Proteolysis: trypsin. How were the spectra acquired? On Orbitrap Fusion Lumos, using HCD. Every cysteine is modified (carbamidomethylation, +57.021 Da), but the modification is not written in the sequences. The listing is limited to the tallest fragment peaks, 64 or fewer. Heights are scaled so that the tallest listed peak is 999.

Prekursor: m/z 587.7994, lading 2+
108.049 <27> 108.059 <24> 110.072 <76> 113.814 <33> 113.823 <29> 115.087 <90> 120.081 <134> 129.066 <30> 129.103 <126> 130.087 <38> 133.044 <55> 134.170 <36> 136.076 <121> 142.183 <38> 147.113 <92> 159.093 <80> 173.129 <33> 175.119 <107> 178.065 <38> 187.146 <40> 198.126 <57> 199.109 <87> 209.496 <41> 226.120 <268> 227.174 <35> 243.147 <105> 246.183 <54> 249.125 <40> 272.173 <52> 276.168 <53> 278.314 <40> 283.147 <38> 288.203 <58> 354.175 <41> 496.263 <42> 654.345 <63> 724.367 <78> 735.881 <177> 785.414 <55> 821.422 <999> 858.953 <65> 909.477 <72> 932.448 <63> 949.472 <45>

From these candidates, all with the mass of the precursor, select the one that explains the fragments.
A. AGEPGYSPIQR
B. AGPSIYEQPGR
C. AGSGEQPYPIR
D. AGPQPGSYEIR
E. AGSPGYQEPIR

Best fit: D
b and y ions matched to peaks: 2 for A, 4 for B, 3 for C, 8 for D and 3 for E.

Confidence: 99%
Fragment annotation:
b2 129.066
imm(Y) 136.076
y1 175.119
a3 198.126
b3 226.120
y2 288.203
b4 354.175
y6 724.367
y7 821.422
y8-NH3 932.448
y8 949.472